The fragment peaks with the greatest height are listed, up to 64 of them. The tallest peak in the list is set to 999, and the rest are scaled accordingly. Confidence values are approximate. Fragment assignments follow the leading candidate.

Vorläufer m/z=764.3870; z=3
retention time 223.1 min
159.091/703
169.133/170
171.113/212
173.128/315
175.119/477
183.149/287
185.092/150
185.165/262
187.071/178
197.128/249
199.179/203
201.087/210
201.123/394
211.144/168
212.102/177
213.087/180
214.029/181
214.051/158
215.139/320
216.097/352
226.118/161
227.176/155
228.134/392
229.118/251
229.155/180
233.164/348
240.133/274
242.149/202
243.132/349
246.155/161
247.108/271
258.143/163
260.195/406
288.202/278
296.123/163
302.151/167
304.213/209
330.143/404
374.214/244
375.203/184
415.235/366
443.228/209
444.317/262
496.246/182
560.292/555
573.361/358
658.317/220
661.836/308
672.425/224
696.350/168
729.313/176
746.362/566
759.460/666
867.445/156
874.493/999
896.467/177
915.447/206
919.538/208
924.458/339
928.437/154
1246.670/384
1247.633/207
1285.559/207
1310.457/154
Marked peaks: {"874.493": "y8", "759.460": "y7", "260.195": "y2", "330.143": "b3-H2O", "1246.670": "y12", "573.361": "y5", "444.317": "y4", "672.425": "y6", "201.087": "b2", "443.228": "b4-H2O"}
Rank 1: EAFLLNEDLGDSLDSVEALLK (prob. 0.90)
Modifications: none; Molecular formula: C101H163N23O37; Calculated mass: 2290.1580 Da; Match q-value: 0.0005; Order taken from the database: E1-A2, F3-L9, G10-L13, A18-L19, L20-K21

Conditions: Organisms in this study: Callithrix jacchus and Mus musculus. The digest was prepared with trypsin. Peptides were fragmented with HCD and the spectra were recorded on Q Exactive HF-X.